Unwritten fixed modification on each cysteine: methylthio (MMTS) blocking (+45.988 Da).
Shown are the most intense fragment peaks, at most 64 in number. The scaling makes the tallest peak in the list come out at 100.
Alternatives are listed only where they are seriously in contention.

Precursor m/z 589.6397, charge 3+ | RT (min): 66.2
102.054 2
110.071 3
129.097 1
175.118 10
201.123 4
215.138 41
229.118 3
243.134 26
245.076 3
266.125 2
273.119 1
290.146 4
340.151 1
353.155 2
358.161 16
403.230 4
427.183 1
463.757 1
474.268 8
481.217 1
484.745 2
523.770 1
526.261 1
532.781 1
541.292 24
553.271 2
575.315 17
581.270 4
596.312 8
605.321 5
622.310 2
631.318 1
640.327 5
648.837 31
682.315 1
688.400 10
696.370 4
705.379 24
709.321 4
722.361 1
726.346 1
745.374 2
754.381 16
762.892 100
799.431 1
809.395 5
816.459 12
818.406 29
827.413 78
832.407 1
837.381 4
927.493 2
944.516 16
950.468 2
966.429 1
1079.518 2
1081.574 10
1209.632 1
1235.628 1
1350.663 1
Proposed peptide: IEDLSQHQQLTAIDR
ID confidence: very strong
Other contenders: none found
PTMs: none
Monoisotopic mass: 1765.8959 Da
Intensity explained: 93%
Bonds covered: 14 of 14
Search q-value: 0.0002
Protein match: NAC-A/B domain-containing protein (HPBE_LOCUS7020, A0A183FJ63)
Order taken from the database: none
Ions assigned: Imm-E (102.054); Imm-H (110.071); y(1) (175.118); LS internal (201.123); a(2) (215.138); DL internal (229.118); b(2) (243.134); ED internal (245.076); QH internal (266.125); y(2)-17 (273.119); y(2) (290.146); b(3)-18 (340.151); SQH internal (353.155); b(3) (358.161); y(3) (403.230); y(8)-18^2+ (463.757); y(4) (474.268); SQHQ internal (481.217); y(9)-17^2+ (532.781); y(9)^2+ (541.292); y(5) (575.315); y(10)-18^2+ (596.312); y(10)^2+ (605.321); y(11)-17^2+ (640.327); y(11)^2+ (648.837); y(6) (688.400); y(12)-18^2+ (696.370); y(12)^2+ (705.379); y(13)-17^2+ (754.381); y(13)^2+ (762.892); y(7)-17 (799.431); y(7) (816.459); y(14)-18^2+ (818.406); y(14)^2+ (827.413); y(8)-17 (927.493); y(8) (944.516); b(9) (1079.518); y(9) (1081.574); y(10) (1209.632)

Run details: The sample was obtained from Heligmosomoides polygyrus bakeri. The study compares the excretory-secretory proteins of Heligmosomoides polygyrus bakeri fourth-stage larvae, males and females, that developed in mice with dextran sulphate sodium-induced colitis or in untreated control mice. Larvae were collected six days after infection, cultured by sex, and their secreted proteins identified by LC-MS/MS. Experimental condition: material: excretory-secretory products; time: L4 stage (6 days post infection). Proteins were subjected to digestion with trypsin. Note that the instrument was LTQ Orbitrap Elite.